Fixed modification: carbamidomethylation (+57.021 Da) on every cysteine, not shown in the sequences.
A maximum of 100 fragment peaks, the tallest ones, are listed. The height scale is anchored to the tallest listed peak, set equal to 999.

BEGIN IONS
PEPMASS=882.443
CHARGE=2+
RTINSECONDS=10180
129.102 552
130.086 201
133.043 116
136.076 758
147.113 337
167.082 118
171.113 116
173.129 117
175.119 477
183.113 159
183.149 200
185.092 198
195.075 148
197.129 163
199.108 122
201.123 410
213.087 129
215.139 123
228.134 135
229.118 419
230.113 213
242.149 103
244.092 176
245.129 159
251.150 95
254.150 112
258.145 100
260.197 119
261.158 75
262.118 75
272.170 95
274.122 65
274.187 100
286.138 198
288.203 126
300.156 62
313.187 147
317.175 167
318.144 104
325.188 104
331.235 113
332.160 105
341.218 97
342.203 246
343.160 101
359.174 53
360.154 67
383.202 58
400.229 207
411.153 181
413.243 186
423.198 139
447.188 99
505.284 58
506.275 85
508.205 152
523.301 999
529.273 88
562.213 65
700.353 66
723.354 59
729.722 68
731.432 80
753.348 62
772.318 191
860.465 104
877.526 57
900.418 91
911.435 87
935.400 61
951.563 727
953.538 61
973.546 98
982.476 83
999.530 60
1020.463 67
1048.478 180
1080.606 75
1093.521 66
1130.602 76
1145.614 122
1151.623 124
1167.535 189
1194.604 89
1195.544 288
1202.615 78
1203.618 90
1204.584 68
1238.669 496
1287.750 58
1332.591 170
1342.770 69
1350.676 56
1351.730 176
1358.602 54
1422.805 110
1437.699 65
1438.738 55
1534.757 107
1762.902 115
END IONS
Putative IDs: {"TQPSFDDLESELAALK": "90%"}
Chemical formula: C77H122N18O29
Monoisotopic mass: 1762.8625 Da
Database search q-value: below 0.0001
Protein: Charged multivesicular body protein 7 (A0A3Q0KED2)
Taxon: Schistosoma mansoni
Stretches of unproven order: T1-Q2, S10-A13
Peak labels:
mz,ion
129.10,y1-H2O
130.09,y1-NH3
147.11,y1
213.09,b2-NH3
230.11,b2
260.20,y2
331.24,y3
731.43,y7
860.47,y8
973.55,y9
1203.62,y11
1350.68,y12
1437.70,y13
1534.76,y14

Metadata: Sampled organism(s): Schistosoma mansoni. The sample: material: male posterior third (back end); time: adult, 45 days after mouse infection; sex: male. The protease here was trypsin.